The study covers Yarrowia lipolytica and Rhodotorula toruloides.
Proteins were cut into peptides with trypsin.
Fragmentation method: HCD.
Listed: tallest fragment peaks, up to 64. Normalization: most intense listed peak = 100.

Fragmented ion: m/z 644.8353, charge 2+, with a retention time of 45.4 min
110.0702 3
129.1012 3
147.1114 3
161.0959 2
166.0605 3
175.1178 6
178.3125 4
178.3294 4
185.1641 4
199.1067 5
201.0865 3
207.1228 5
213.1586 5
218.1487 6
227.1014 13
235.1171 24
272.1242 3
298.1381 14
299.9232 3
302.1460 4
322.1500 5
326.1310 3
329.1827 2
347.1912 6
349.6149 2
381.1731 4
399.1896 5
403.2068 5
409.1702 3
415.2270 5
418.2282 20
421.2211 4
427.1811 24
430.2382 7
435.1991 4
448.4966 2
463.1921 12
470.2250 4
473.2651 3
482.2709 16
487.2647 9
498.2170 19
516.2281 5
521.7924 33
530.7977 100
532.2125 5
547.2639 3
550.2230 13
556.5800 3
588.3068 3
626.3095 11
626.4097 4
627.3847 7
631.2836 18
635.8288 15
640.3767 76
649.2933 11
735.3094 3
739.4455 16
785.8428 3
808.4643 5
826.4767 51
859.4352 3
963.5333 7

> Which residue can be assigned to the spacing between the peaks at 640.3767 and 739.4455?
Measured gap 99.0688 versus residue mass 99.0684: a match to valine (V).

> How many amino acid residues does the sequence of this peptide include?
12 residues long.

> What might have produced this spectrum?
[Acetyl]-ADPHSVPLPASR
Estimated confidence: 99%

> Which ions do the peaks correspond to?
530.7977 = y10^2+, 640.3767 = y6, 826.4767 = y8, 521.7924 = y10-H2O^2+, 235.1171 = int(PH), 631.2836 = b6-H2O, 739.4455 = y7, 482.2709 = y9^2+, 635.8288 = precursor-H2O^2+, 298.1381 = a3, 550.2230 = b5, 463.1921 = b4, 649.2933 = b6, 963.5333 = y9, 430.2382 = y4, 175.1178 = y1, 207.1228 = int(PH-CO), 532.2125 = b5-H2O, 322.1500 = int(PHS), 808.4643 = y8-H2O, 421.2211 = int(PHSV), 435.1991 = a4, 201.0865 = a2, 473.2651 = y9-H2O^2+, 588.3068 = y11^2+, 859.4352 = b8, 326.1310 = b3, 110.0702 = immonium H

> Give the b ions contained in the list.
b3, b4, b5, b6 and b8.

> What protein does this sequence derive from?
RHTO0S10e01332g1_1 (RHTO0S_10e01332g, A0A061B4S9, Rhodotorula toruloides), residues 2 to 13 (shared; other genes: 1).